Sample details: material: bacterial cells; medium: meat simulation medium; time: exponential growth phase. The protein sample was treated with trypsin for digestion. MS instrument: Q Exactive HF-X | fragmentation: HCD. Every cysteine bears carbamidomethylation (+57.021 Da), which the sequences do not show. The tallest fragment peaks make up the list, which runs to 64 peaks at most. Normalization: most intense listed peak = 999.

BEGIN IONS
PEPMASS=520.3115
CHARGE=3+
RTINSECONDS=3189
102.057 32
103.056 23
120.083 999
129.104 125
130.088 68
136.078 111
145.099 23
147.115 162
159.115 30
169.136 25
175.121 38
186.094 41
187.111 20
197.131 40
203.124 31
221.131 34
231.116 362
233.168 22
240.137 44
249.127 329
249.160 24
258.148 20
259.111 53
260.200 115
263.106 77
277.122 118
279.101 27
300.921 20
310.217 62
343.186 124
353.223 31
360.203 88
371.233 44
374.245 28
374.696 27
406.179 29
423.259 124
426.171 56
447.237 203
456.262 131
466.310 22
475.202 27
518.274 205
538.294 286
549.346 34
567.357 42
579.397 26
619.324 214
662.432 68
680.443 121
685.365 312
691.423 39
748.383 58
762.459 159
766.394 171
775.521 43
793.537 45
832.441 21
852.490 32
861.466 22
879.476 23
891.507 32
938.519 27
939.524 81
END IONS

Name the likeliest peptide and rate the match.
EKLPVLIFTASGGAR, probability 99%

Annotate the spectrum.
120.083  F immonium
231.116  FT-18 internal
249.127  FT internal
619.324  y7
518.274  y6
447.237  y5
766.394  y8
680.443  b6
360.203  y4
662.432  b6-18
310.217  LPV internal
748.383  y8-18
371.233  b3
240.137  b2-18
775.521  b7-18
567.357  b5
197.131  PV internal
175.121  y1
549.346  b5-18
221.131  FT-28 internal
102.057  a1
353.223  b3-18
374.245  LIF internal
374.696  y8-18^2+
169.136  PV-28 internal
879.476  y9
861.466  y9-18
258.148  b2